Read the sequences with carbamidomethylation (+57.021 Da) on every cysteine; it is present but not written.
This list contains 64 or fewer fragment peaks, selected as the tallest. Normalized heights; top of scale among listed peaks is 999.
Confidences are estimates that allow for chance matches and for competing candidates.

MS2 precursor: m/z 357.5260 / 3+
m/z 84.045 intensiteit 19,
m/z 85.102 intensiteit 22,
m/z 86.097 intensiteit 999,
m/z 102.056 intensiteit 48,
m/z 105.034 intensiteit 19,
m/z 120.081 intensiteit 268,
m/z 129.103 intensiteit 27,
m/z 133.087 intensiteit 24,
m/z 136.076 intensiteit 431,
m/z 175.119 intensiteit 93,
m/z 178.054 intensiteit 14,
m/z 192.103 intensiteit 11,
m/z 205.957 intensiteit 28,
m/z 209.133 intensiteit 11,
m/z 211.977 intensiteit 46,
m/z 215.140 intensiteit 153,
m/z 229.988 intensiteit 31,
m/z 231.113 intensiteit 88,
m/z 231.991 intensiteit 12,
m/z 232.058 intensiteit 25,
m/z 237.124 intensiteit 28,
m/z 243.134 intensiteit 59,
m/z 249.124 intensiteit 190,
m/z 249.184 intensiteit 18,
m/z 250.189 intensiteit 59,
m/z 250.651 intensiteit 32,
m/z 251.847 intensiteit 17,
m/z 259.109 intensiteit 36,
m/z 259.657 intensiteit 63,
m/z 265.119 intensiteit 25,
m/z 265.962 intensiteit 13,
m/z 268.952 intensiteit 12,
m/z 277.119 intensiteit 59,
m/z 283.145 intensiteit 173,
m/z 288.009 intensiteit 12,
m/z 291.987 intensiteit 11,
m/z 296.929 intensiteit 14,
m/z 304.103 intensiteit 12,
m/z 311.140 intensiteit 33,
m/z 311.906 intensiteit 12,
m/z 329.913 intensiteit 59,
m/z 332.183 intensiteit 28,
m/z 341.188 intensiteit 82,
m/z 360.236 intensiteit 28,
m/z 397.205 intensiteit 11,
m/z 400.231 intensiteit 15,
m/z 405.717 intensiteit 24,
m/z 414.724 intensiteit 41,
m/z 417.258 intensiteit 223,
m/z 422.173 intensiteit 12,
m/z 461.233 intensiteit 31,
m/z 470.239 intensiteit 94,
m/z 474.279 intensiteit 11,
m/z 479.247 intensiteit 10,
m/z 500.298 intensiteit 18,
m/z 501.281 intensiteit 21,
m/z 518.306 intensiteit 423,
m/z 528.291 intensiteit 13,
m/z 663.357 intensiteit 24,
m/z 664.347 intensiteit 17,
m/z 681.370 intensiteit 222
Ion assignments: 175.119 y1 +R, 360.236 y3 +GK, 417.258 y4 +G, 209.133 y4^2+, 518.306 y5 +T, 259.657 y5^2+, 681.370 y6 +Y, 341.188 y6^2+, 414.724 y7^2+ +F, 479.247 y8^2+ +E, 243.134 b2 +IE, 400.231 y4-NH3, 500.298 y5-H2O, 501.281 y5-NH3, 250.651 y5-H2O^2+, 663.357 y6-H2O, 664.347 y6-NH3, 332.183 y6-H2O^2+, 405.717 y7-H2O^2+, 470.239 y8-H2O^2+, 215.140 a2, 237.124 internal YT-CO, 249.124 internal EF-CO, 259.109 internal EF-H2O, 265.119 internal YT, 277.119 internal EF, 283.145 internal FY-CO, 311.140 internal FY, 84.045 immonium E-H2O, 86.097 immonium L/I, 102.056 immonium E, 120.081 immonium F, 136.076 immonium Y
Candidates:
#1 IEFYTGGKR 99%
Chemical formula: C49H75N13O14
Calculated mass: 1069.5556 Da
Mass error: +0.5 ppm
Share of listed intensity explained: 86%
Bonds covered: 7 of 8
Observed mass: 1069.556 Da

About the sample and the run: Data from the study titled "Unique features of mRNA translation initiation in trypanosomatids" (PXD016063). Species in the dataset: Leishmania tarentolae and Trypanosoma cruzi strain CL Brener. The enzyme used for digestion was trypsin. The measurements were made on Q Exactive.